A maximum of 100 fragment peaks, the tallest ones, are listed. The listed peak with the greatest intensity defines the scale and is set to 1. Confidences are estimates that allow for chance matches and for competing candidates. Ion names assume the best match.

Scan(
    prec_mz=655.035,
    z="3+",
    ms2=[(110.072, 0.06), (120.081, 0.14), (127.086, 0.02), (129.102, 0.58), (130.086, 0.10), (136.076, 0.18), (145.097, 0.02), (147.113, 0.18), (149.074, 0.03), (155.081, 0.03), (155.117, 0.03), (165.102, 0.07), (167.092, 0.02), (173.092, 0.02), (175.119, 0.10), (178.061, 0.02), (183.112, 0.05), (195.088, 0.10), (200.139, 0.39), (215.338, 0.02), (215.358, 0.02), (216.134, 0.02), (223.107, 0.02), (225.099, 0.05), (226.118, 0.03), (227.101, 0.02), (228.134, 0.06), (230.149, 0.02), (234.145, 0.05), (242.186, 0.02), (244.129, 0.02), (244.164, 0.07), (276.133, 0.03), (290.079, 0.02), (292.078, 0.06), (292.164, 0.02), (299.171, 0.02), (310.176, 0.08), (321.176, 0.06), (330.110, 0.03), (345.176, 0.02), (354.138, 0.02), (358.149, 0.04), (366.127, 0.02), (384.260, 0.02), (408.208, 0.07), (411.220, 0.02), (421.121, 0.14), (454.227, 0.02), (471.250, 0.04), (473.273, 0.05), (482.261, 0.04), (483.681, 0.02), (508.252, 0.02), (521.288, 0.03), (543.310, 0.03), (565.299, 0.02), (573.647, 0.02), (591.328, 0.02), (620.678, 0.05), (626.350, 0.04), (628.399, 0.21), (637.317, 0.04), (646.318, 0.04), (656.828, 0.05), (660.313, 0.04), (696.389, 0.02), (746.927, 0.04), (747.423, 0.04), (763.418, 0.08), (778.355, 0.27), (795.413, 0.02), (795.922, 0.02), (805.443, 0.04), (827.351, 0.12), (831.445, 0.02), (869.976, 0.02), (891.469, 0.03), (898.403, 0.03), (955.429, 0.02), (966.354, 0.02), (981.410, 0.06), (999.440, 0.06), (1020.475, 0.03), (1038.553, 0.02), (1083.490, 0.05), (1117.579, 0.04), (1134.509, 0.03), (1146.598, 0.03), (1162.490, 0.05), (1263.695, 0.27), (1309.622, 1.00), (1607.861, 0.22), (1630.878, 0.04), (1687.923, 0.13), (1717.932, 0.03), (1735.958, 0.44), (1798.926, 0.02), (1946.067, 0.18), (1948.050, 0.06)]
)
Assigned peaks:
  147.113 y1
  234.145 y2
  321.176 y3
  408.208 y4
  521.288 y5
  763.418 y7
  1263.695 y11
  746.927 y13 2+
  1607.861 y14
  1735.958 y15
  228.134 b2
  129.102 y1-H2O
  130.086 y1-NH3
  216.134 y2-H2O
  795.922 y14-NH3 2+
  1717.932 y15-H2O
  454.227 b4-NH3
  200.139 a2
  345.176 int. KDT
  473.273 int. KDTK
  120.081 imm F
  747.423 y13 2+ iso1
Candidate: NLKDTKPQFKEIISSSK (near certain)
Formula: C87H147N23O28
Stretches of unproven order: N1-L2, T5-K6, P7-K10, E11-I12

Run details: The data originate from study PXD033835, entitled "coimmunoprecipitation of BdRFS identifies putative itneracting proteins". The sample derives from Brachypodium distachyon. Sample conditions: material: leaf; health: healthy; extract: co-immunoprecipitation eluate, in-gel trypsin digest. The digest was prepared with trypsin. Spectra from Q Exactive HF. Processing: isotope clusters collapsed and converted to charge 1; other peaks left as measured.